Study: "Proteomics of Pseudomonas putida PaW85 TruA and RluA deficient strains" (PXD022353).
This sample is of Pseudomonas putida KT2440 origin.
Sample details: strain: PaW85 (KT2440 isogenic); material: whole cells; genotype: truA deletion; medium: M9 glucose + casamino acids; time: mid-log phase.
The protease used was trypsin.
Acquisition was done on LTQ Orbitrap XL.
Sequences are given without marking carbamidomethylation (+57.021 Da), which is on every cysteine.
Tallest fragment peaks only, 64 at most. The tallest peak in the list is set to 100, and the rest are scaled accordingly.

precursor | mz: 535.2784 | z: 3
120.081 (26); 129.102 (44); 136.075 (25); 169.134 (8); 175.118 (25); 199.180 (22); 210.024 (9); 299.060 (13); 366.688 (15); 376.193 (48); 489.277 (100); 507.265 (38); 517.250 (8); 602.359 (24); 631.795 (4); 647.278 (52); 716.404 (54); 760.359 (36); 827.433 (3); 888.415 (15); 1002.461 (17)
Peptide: TERMELQNLLNSR 0.99
Molecular formula: C65H114N22O23S
Mass error: -0.9 ppm
Cleavages seen: 7 of 12
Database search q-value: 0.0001
Protein match: Membrane-bound lytic murein transglycosylase (PP_4798, Q88DM7)
Taxon: Pseudomonas putida
Stretches of unproven order: T1-E5, N11-S12
Annotation: 175.118 = y1, 376.193 = y3, 489.277 = y4, 602.359 = y5, 647.278 = b5, 716.404 = y6, 760.359 = b6, 827.433 = y7-NH3, 888.415 = b7, 1002.461 = b8